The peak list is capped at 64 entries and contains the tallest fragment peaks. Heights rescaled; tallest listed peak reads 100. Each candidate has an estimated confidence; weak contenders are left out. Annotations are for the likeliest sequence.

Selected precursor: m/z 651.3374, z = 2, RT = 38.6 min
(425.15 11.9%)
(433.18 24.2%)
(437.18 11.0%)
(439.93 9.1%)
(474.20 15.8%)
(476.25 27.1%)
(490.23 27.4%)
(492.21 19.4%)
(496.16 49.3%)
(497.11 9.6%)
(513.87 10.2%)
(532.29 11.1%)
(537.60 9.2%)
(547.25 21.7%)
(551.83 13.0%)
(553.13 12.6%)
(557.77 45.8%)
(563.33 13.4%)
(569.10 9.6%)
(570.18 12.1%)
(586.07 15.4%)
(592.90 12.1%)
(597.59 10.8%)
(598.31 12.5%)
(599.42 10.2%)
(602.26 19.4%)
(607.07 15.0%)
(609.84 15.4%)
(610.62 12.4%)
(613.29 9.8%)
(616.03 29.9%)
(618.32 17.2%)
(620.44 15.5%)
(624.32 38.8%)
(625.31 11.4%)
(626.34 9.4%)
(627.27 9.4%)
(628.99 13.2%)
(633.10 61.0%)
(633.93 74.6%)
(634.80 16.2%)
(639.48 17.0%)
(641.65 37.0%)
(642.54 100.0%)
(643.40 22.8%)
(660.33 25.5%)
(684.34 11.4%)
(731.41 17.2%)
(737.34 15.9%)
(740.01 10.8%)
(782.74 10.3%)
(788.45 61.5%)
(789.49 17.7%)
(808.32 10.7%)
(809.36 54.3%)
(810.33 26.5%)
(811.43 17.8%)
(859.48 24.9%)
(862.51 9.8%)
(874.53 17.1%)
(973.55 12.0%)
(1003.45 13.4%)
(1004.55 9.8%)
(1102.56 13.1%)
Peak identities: {"642.54": "precursor-H2O++", "788.45": "y8+", "809.36": "b9-NH3+", "496.16": "b5-H2O+", "624.32": "b7-H2O+", "476.25": "y4+", "810.33": "b9-NH3+ 13C", "660.33": "y6+", "859.48": "y9+", "547.25": "y5+", "789.49": "y8+ 13C", "731.41": "y7+", "737.34": "b8-H2O+", "973.55": "y10+", "425.15": "b4-H2O+", "625.31": "b7-H2O+ 13C"}
Candidate peptides: {"EQANAGALATLDK": "99%"}
Modifications: none
Calculated mass: 1300.6623 Da
Error: -1.6 ppm
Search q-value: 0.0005
Order not shown by the fragments: E1-A3, T10-K13

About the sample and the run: Proteolytic enzyme: trypsin. Note that fragmentation was by CID. Fragments were measured at unit resolution, so match them within 0.5 m/z.